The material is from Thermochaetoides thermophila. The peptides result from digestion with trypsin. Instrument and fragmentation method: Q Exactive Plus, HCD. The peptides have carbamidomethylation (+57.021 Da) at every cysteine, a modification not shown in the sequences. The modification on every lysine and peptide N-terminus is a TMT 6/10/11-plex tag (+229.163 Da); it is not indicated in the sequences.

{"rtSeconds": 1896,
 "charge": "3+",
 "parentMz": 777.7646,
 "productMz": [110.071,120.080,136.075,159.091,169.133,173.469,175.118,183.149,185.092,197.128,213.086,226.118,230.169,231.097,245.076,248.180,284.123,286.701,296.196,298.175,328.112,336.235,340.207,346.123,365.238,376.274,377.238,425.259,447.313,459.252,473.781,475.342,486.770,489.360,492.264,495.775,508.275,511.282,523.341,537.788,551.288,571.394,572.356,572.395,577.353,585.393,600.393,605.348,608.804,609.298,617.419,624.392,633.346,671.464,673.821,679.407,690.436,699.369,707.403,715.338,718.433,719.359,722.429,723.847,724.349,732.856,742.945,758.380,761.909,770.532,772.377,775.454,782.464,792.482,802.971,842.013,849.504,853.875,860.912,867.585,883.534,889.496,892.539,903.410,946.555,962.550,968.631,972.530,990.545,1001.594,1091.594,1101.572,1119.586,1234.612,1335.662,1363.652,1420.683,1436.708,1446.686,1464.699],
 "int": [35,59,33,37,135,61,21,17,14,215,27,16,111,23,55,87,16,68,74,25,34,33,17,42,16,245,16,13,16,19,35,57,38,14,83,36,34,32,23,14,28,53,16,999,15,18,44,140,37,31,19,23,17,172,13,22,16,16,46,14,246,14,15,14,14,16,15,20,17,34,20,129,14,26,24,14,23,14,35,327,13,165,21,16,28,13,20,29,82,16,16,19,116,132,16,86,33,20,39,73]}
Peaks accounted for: y1 +K (376.274), y2 +V (475.342), y3 +P (572.395), y3^2 (286.701), y4 +V (671.464), y4^2 (336.235), y5 +V (770.532), y6 +P (867.585), y7 +T (968.631), b1 +F (377.238), b2 +D (492.264), b3 +I (605.348), b4 +L (718.433), b5 +G (775.454), b6 +N (889.496), b7 +T (990.545), b8 +E (1119.586), b9 +D (1234.612), b10 +E (1363.652), b11 +T (1464.699), b7-18 (972.530), b8-18 (1101.572), b11-18 (1446.686), a3 (577.353), a4 (690.436), a7 (962.550), a8 (1091.594), a10 (1335.662), a11 (1436.708), PV-28 internal (169.133), PV internal (197.128), TE-18 internal (213.086), TE internal (231.097), ED internal (245.076), PVV internal (296.196), TPV internal (298.175), TED-18 internal (328.112), TED internal (346.123), Imm-F (120.080), tag ion (230.169)
Leading candidate: FDILGNTEDETPVVPVK - 0.99
PTMs: only the fixed ones
Formula: C100[13C]8H173N21[15N]2O33
Theoretical neutral mass: 2330.2775 Da
Mass error: -2.4 ppm
Bonds covered: 16 of 16
Protein match: Hyaluronan/mRNA-binding protein domain-containing protein (CTHT_0022330, G0S428)
Position in protein: 9-25
Protein's organism: Chaetomium thermophilum
Neutral mass: 2330.272 Da
Specificity: one end was not made by the enzyme
Order taken from the database: none